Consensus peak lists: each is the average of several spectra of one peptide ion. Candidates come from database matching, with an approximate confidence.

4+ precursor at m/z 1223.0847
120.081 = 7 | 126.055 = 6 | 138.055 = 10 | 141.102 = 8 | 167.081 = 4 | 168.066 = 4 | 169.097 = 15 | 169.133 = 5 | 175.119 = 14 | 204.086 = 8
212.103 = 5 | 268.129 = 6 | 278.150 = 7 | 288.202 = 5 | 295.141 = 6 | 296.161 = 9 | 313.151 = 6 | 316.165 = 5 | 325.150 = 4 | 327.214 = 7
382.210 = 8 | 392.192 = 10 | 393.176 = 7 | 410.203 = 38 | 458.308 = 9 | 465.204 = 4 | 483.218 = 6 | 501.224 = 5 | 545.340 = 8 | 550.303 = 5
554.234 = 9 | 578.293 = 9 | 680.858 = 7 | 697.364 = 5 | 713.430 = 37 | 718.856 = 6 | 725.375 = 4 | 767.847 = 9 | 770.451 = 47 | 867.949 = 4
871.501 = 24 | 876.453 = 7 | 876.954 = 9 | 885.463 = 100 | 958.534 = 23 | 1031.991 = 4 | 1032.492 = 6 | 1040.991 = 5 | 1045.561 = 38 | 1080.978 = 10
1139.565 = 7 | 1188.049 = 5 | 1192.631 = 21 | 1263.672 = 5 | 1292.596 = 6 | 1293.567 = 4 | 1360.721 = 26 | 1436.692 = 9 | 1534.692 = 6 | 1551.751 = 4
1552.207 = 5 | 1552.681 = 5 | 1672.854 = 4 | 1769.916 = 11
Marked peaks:
120.081  imm(F)
141.102  AP-CO internal
169.097  AP internal
175.119  y1
212.103  NP internal
278.150  PPT-H2O internal
288.202  y2
295.141  PTN-H2O internal
296.161  PPT internal
313.151  PTN internal
316.165  PAF internal
327.214  b2-H3PO4
393.176  AFSS internal
410.203  PPTN internal
458.308  y4
501.224  PSTGSA internal
545.340  y5
554.234  b3
578.293  PPTNPA internal
680.858  y14^2
713.430  y7
718.856  b13-H3PO4^2
767.847  b13^2
770.451  y8
871.501  y9
876.453  y18-H2O^2
876.954  y18-NH3^2
885.463  y18^2
958.534  y10
1040.991  b21-H3PO4^2
1045.561  y11
1080.978  b21-H2O^2
1139.565  b10-H3PO4
1188.049  b23^2
1192.631  y12
1263.672  y13
1360.721  y14
1534.692  b13
1672.854  y17
1769.916  y18
Potential peptides: {"[iTRAQ4plex]-S[Phospho]LEGGGC[Carbamidomethyl]PVRAPEPGSTGSASPVGSTPSTGSAPPTNPAFSSTGPASGLLR": "fairly confident, 90%"}
Chemical formula: C200[13C]3H327N59[15N]O76PS | Explained intensity: 81% | Cleavages seen: 17 of 49 | Order not shown by the fragments: S1-E3, G4-E13, P14-V23, G24-A32, P34-N36, P44-A45, G47-L48

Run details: The sample comes from Mus musculus. Fragmentation mode: HCD.